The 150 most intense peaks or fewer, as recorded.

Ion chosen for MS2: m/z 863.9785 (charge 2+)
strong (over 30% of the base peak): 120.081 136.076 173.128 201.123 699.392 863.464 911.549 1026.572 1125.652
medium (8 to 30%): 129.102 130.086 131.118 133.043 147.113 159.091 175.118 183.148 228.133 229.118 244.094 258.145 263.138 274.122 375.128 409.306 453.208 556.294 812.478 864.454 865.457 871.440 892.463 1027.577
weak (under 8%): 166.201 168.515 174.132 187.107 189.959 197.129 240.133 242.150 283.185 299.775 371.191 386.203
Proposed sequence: TVGSGSLVDVLPWLQR
ID confidence: firm, 99%
PTMs: none; Chemical formula: C78H127N21O23; Calculated monoisotopic mass: 1725.9414 Da; Precursor error: +0.6 ppm; Backbone bonds with an ion: 8 of 15; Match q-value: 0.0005; Neutral mass: 1725.942 Da
Explained peaks: {"159.091": "Imm-W", "173.128": "a2", "174.132": "a2 isotope", "175.118": "y1", "201.123": "b2", "240.133": "b3-H2O", "242.150": "int. LQ", "258.145": "b3", "699.392": "y5", "812.478": "y6", "911.549": "y7", "1026.572": "y8", "1027.577": "y8 isotope", "1125.652": "y9"}

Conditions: Organism: Ovis aries. Sample conditions: material: primary lymphatic muscle cells (cultured); medium: DMEM high glucose with 10% fetal bovine serum; pooling: cells pooled from three sheep by leg of origin. Proteolytic enzyme: trypsin. The instrument in this experiment was Q Exactive.